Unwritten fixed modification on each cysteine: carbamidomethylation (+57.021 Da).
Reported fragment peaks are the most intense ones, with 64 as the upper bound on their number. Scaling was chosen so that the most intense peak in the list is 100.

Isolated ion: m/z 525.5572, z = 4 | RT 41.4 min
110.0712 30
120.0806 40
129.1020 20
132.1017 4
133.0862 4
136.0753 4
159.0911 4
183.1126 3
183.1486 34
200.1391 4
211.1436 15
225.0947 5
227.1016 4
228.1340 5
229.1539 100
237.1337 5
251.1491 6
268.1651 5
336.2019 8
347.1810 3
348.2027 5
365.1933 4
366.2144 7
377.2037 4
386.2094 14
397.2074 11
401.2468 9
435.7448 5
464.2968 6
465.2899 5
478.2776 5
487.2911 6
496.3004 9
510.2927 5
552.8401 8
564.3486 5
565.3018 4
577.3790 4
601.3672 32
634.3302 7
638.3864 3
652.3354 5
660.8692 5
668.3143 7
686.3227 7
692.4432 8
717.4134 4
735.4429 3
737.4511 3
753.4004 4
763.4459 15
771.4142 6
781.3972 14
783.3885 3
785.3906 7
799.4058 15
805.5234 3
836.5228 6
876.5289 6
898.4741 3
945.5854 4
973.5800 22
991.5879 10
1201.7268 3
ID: INLHSSFVPLGELKVVHPL, probability 0.98
Formula: C99H159N25O25; Monoisotopic mass: 2098.1939 Da; Bonds covered: 14 of 18; Organism: Homo sapiens; Order not shown by the fragments: I1-N2, L3-H4, G11-E12
Peaks accounted for: 132.1017 is y1+, 229.1539 is y2+, 366.2144 is y3+, 564.3486 is y5+, 692.4432 is y6+, 805.5234 is y7+, 991.5879 is y9+, 496.3004 is y9++, 552.8401 is y10++, 1201.7268 is y11+, 601.3672 is y11++, 401.2468 is y11+++, 228.1340 is b2+, 478.2776 is b4+, 565.3018 is b5+, 652.3354 is b6+, 799.4058 is b7+, 898.4741 is b8+, 211.1436 is y2-H2O+, 348.2027 is y3-H2O+, 973.5800 is y9-H2O+, 487.2911 is y9-H2O++, 634.3302 is b6-H2O+, 781.3972 is b7-H2O+, 200.1391 is a2+, 771.4142 is a7+, 237.1337 is int. VH, 251.1491 is int. LH, 268.1651 is int. PLG, 336.2019 is int. VVH, 365.1933 is int. NLH, 397.2074 is int. PLGE, 464.2968 is int. KVVH, 510.2927 is int. PLGEL, 638.3864 is int. PLGELK, 110.0712 is immonium H, 120.0806 is immonium F

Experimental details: Sample source (organism): Homo sapiens. Fragmentation technique: HCD.